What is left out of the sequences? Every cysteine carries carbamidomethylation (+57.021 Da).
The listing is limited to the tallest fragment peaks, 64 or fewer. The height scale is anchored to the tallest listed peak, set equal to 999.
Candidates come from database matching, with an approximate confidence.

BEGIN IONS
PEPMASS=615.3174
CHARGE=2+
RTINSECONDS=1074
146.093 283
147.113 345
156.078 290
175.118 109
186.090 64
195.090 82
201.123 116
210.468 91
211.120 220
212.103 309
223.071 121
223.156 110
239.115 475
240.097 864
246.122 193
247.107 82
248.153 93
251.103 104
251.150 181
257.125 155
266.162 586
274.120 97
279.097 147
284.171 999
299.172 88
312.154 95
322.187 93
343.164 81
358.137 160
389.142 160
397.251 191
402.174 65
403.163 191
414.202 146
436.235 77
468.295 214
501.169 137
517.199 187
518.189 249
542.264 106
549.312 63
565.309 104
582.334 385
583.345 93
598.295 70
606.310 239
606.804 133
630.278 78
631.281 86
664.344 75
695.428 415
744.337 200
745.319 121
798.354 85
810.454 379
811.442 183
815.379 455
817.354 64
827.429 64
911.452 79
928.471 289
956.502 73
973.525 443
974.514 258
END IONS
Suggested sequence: QQYDLNALHK
Posterior probability: 0.99
PTMs: none
Calculated monoisotopic mass: 1228.6200 Da
Mass error: +0.2 ppm
Measured neutral mass: 1228.620 Da
Annotation: {"y1": 147.113, "internal-LH-28": 223.156, "b2-18": 239.115, "b2-17": 240.097, "internal-YD-28": 251.103, "internal-LH": 251.150, "b2": 257.125, "y2-18": 266.162, "internal-YD": 279.097, "y2": 284.171, "internal-LNA": 299.172, "internal-ALH": 322.187, "y3": 397.251, "b3-18": 402.174, "b3-17": 403.163, "y4": 468.295, "b4-18": 517.199, "b4-17": 518.189, "b9^2": 542.264, "y5-17": 565.309, "y5": 582.334, "precursor-18^2": 606.310, "precursor-17^2": 606.804, "b5-18": 630.278, "b5-17": 631.281, "y6": 695.428, "b6-18": 744.337, "b6-17": 745.319, "y7": 810.454, "b7-18": 815.379, "y8-17": 956.502, "y8": 973.525}

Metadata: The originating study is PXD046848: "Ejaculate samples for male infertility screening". The sample under study is from Homo sapiens. The study compares the proteome of whole ejaculate with the proteomes of seminal plasma and spermatozoa separated from the same ejaculate. The aim is to judge whether ejaculate can serve as a simple specimen for protein markers of male fertility. Semen came from three healthy normozoospermic fertile donors; each fraction was measured by label-free shotgun proteomics with technical replicate injections. Proteolytic enzyme: trypsin. Instrument = Q Exactive HF.